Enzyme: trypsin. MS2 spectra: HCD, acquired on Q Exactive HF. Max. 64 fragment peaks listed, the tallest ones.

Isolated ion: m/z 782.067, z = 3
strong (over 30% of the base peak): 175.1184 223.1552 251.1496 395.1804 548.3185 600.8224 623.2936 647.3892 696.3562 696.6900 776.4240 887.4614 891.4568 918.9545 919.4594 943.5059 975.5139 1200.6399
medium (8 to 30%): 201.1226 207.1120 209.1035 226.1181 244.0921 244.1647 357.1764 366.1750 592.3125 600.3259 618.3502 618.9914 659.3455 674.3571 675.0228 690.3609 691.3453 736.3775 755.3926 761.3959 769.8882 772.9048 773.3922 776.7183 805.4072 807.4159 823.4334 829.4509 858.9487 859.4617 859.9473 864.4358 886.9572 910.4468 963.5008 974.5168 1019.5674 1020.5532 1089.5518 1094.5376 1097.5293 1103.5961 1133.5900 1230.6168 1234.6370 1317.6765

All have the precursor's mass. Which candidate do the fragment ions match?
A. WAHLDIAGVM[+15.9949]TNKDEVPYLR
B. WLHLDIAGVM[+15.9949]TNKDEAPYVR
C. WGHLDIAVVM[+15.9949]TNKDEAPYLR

Best fit: A
Compare the matched b and y ions: 17 for A, 1 for B and 2 for C.

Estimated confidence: very strong
Peak labels: 548.3185 y4; 891.4568 y7; 395.1804 b3; 696.6900 y18³⁺ isotope; 975.5139 y17²⁺; 919.4594 y16²⁺ isotope; 776.4240 y6; 175.1184 y1; 696.3562 y18³⁺; 918.9545 y16²⁺; 887.4614 y16-CH4SO²⁺ isotope; 251.1496 internal HL; 943.5059 y17-CH4SO²⁺; 623.2936 b5; 223.1552 internal HL-CO; 647.3892 y5; 864.4358 b8; 1019.5674 y8; 1234.6370 y10; 886.9572 y16-CH4SO²⁺; 736.3775 b6; 1133.5900 y9; 691.3453 y11²⁺; 1317.6765 y11-CH4SO; 366.1750 internal HLD; 659.3455 y11-CH4SO²⁺; 910.4468 y16-NH3²⁺; 963.5008 b9; 357.1764 internal DIAG; 209.1035 internal AH; 807.4159 b7